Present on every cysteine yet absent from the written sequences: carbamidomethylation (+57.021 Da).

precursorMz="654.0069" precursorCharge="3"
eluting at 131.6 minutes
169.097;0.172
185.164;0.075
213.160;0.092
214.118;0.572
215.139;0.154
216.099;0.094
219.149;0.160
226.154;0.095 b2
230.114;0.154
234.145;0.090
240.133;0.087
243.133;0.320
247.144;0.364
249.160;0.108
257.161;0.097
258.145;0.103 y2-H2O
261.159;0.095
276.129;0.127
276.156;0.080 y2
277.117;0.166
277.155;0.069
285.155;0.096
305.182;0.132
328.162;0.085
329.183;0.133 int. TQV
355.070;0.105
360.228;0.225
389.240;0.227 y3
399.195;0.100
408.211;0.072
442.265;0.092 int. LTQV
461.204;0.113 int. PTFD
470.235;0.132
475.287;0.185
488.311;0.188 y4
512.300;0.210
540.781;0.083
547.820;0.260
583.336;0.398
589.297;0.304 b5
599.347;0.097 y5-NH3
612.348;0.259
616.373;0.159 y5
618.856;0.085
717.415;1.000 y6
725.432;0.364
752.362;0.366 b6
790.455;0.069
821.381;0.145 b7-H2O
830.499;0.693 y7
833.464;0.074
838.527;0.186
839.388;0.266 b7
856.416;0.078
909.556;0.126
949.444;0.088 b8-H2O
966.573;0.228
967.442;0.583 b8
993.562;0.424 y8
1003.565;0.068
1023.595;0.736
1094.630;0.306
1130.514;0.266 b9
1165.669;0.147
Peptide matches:
1) KPTFDYSQYLTQVLEK	0.99
Mods: none
Precursor mass error: -0.0 ppm
Share of listed intensity explained: 41%
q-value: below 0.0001
Protein: Chaperone protein ClpB (clpB, O67588)
Location: 220-235
Precursor neutral mass: 1958.999 Da
Order not shown by the fragments: K1-P2, T3-D5, E15-K16

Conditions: Organism of origin: Aquifex aeolicus. The sample: strain: VF5; material: cells; medium: SME mineral medium with thiosulfate under H2/CO2; time: late exponential phase; extract: total protein extract (5% SDS), S-Trap digestion. Protease used: trypsin. Acquired on Q Exactive with HCD.